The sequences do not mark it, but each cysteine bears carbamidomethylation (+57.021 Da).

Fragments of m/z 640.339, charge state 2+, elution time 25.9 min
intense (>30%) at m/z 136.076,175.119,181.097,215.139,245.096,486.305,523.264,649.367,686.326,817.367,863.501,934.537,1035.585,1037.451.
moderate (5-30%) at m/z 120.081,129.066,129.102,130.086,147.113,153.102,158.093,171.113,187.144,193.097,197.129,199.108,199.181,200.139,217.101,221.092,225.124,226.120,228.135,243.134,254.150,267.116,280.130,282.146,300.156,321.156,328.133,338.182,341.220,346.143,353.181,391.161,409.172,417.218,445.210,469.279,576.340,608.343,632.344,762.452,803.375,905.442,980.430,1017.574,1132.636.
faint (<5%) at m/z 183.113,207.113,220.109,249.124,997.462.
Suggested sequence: M[+15.9949]PTATIYPTIR
Confidence: high
Chemical formula: C57H94N14O17S
Monoisotopic mass: 1278.6642 Da
Explained intensity: 46%
Backbone bonds with an ion: 8 of 10
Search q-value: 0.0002
Peak annotations: immonium Y = 136.076 | y5 = 649.367 | b2-64 = 181.097 | y7 = 863.501 | y8 = 934.537 | y1 = 175.119 | y4 = 486.305 | y9 = 1035.585 | b2 = 245.096 | y6 = 762.452 | y10 = 1132.636 | b3-64 = 282.146 | y9-18 = 1017.574 | y4-17 = 469.279 | precursor-64^2+ = 608.343 | a2 = 217.101 | b4-64 = 353.181 | b3-18 = 328.133 | y5-17 = 632.344 | y1-17 = 158.093 | b3 = 346.143

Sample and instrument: Proteins were digested with trypsin. Instrument: Q Exactive HF, HCD.